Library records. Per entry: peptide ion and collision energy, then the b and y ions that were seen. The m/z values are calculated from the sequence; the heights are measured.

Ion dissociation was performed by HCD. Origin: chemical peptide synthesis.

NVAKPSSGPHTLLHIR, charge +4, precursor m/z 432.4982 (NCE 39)
175.119 100 y1
213.135 10 y3^2
214.119 9 b2
285.156 4 b3
288.203 32 y2
297.184 3 y7^3
329.535 3 y8^3
376.742 3 y6^2
425.262 52 y3
438.914 7 y12^3
445.272 12 y7^2
493.798 13 y8^2
505.291 4 y14^3
522.309 16 y9^2
538.346 50 y4
565.825 25 y10^2
609.341 39 y11^2
651.430 51 y5
657.867 38 y12^2
752.478 74 y6
838.442 5 b9
889.537 19 y7
986.589 11 y8
1043.611 10 y9
1130.643 9 y10
1217.675 9 y11

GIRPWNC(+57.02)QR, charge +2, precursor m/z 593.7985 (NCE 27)
171.113 10 b2
175.119 24 y1
327.214 60 b3
430.695 20 y6^2
442.713 2 b7^2
463.208 3 y3
508.746 4 y7^2
610.346 4 b5
724.389 13 b6
860.383 100 y6
884.420 4 b7
1012.478 25 b8

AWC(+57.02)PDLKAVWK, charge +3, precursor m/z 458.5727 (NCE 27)
147.113 7 y1
258.124 25 b2
316.200 1 y5^2
333.192 9 y2
372.742 19 y6^2
418.154 5 b3
430.255 4 y7^2
432.261 2 y3
478.782 35 y8^2
503.298 10 y4
558.797 100 y9^2
631.393 5 y5
651.837 6 y10^2
744.477 3 y6
859.504 4 y7
956.556 8 y8